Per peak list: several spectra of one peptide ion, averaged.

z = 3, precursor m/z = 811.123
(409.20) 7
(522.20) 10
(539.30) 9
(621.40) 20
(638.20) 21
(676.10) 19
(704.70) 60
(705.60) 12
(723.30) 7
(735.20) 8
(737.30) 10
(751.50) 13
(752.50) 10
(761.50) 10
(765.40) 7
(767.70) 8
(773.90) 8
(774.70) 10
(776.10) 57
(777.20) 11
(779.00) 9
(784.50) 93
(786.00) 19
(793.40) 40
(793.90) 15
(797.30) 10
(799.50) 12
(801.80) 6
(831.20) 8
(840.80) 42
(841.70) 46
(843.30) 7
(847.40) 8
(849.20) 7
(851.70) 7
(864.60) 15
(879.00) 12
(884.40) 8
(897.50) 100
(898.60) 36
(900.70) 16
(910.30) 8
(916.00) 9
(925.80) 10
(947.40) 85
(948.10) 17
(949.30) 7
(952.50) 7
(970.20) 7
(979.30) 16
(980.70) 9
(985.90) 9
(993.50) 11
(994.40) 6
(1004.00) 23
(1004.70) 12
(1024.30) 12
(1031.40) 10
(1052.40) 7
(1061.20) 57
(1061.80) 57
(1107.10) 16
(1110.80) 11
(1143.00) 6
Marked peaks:
b4-NH3 409.20
b5 539.30
b6-NH3 621.40
y11 2+ 676.10
y12 2+ 704.70
b7 751.50
y6 765.40
y13 2+ 784.50
y14 2+ 840.80
b8 864.60
y15 2+ 897.50
y16 2+ 947.40
y8 993.50
y8 iso1 994.40
y17 2+ 1004.00
y18 2+ 1061.20
y19 2+ 1110.80
Assignment: NPVDLVILC(cam)GPFLDINHILIR, 0.99
Mods: carbamidomethylation on C9
Chemical formula: C112H183N29O29S
Cleavages seen: 11 of 20
Protein: DNA polymerase alpha subunit B (spb70, O74946)
Taxon: Schizosaccharomyces pombe

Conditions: The sample is from Schizosaccharomyces pombe. The peptide ions were fragmented by CID. Low-resolution MS/MS; allow 0.5 m/z on fragment masses.